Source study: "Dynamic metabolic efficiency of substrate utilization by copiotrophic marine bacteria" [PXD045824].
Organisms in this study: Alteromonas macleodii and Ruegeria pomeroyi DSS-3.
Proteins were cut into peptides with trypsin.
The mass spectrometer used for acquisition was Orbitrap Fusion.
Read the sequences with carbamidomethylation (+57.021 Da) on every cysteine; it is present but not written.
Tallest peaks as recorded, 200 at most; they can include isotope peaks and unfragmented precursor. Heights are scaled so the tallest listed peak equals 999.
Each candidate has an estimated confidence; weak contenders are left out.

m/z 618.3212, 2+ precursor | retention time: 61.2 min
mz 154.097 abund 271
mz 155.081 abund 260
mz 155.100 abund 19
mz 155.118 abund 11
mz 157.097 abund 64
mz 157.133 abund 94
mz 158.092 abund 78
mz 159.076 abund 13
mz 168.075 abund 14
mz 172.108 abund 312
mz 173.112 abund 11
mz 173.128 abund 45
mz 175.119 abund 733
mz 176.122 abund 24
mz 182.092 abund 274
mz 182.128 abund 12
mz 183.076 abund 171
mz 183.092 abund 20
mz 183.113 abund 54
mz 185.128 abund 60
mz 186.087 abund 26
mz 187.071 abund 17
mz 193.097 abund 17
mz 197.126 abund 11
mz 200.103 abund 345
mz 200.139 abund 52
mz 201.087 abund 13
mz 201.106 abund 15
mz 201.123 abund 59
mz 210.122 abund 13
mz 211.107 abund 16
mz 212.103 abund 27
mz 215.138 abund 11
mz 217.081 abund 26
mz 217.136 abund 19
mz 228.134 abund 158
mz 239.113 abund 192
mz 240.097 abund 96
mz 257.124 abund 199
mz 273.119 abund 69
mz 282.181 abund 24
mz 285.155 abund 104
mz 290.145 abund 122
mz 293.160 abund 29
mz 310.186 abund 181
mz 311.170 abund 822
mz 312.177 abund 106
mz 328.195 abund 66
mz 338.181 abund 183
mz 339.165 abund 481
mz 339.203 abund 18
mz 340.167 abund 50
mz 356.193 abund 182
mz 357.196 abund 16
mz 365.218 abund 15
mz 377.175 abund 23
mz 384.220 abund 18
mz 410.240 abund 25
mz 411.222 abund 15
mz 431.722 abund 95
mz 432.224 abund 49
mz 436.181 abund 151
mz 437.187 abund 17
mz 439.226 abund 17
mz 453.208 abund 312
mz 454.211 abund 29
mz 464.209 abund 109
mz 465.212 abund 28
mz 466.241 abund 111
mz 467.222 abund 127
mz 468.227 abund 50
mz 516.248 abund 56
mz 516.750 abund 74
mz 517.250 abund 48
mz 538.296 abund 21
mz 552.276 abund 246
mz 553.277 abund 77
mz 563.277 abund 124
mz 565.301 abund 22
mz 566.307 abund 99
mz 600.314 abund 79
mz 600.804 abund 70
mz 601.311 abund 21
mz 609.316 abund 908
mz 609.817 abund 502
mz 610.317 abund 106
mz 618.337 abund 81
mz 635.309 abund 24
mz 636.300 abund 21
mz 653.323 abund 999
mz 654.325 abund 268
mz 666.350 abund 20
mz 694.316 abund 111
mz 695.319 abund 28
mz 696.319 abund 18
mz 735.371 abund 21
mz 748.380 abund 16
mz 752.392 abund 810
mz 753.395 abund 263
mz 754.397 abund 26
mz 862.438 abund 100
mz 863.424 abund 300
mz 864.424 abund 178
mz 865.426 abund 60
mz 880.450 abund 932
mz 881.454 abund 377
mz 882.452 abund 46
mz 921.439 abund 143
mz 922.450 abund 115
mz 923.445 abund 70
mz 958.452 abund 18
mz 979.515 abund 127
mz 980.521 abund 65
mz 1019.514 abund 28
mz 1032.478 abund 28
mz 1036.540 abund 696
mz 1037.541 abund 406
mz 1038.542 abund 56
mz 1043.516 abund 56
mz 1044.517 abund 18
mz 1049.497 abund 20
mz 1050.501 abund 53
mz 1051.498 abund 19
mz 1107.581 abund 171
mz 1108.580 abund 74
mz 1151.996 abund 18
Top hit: QAGVQVTVYDR (very strong)
PTMs: none
Calculated mass: 1234.6306 Da
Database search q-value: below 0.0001
Observed mass: 1234.628 Da
Annotated peaks:
mz,ion
175.119,y1
290.145,y2
453.208,y3
552.276,y4
653.323,y5
752.392,y6
880.450,y7
979.515,y8
1036.540,y9
1107.581,y10
200.103,b2
257.124,b3
356.193,b4
158.092,y1-NH3
273.119,y2-NH3
436.181,y3-NH3
635.309,y5-H2O
636.300,y5-NH3
735.371,y6-NH3
862.438,y7-H2O
863.424,y7-NH3
431.722,y7-H2O++
1019.514,y9-NH3
182.092,b2-H2O
183.076,b2-NH3
239.113,b3-H2O
240.097,b3-NH3
338.181,b4-H2O
339.165,b4-NH3
466.241,b5-H2O
467.222,b5-NH3
666.350,b7-H2O
1043.516,b10-H2O
172.108,a2
328.195,a4
609.316,precursor-H2O++
157.097,internal-GV
173.128,internal-VT-CO
183.113,internal-VT-H2O
200.139,internal-VQ-CO
201.123,internal-VT
228.134,internal-VQ
285.155,internal-GVQ
384.220,internal-GVQV
173.112,a2 iso1
176.122,y1 iso1
201.106,b2 iso1
340.167,b4-NH3 iso1
357.196,b4 iso1
432.224,y7-H2O++ iso1
437.187,y3-NH3 iso1
454.211,y3 iso1
468.227,b5-NH3 iso1
553.277,y4 iso1
609.817,precursor-H2O++ iso1
610.317,precursor-H2O++ iso2
654.325,y5 iso1
753.395,y6 iso1
754.397,y6 iso2
864.424,y7-NH3 iso1
865.426,y7-NH3 iso2
881.454,y7 iso1
882.452,y7 iso2
980.521,y8 iso1
1037.541,y9 iso1
1038.542,y9 iso2
1044.517,b10-H2O iso1
1108.580,y10 iso1